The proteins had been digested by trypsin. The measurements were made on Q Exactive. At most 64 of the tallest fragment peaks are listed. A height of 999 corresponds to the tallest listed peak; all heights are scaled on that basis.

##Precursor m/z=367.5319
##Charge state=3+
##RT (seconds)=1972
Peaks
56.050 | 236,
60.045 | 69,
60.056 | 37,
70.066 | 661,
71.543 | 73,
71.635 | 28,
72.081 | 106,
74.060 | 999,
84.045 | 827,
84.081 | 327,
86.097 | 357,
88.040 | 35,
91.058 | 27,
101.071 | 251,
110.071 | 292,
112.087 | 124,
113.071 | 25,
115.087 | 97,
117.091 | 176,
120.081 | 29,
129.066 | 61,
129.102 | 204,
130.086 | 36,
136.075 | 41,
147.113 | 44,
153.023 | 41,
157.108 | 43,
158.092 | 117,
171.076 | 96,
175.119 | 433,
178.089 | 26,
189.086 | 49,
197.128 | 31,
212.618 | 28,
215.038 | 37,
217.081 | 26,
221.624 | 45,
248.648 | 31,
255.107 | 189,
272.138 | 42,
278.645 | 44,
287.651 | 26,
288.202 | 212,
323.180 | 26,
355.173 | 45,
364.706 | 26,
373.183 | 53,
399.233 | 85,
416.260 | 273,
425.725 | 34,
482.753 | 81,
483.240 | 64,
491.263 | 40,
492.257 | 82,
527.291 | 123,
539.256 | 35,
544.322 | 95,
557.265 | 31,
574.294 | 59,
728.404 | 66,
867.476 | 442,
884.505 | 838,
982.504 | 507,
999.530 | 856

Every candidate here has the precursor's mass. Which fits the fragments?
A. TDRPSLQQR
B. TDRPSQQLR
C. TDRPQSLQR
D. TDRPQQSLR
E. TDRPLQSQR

Answer: B (TDRPSQQLR). b and y ions that find a matching peak: 9 for A, 11 for B, 8 for C, 8 for D and 7 for E.

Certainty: almost certain, 99%
Assignments:
S immonium	60.05
P immonium	70.07
a1	74.06
Q-NH3 immonium	84.05
L/I immonium	86.10
D immonium	88.04
Q immonium	101.07
R-NH3 immonium	112.09
y1-H2O	157.11
y1-NH3	158.09
y1	175.12
b3-H2O^2	178.09
a2	189.09
b2	217.08
y2	288.20
b3-H2O	355.17
y6^2	364.71
b3	373.18
y3-NH3	399.23
y3	416.26
y8-H2O^2	491.26
y4-NH3	527.29
b5-H2O	539.26
y4	544.32
b5	557.27
y6	728.40
y7-NH3	867.48
y7	884.51
y8-NH3	982.50
y8	999.53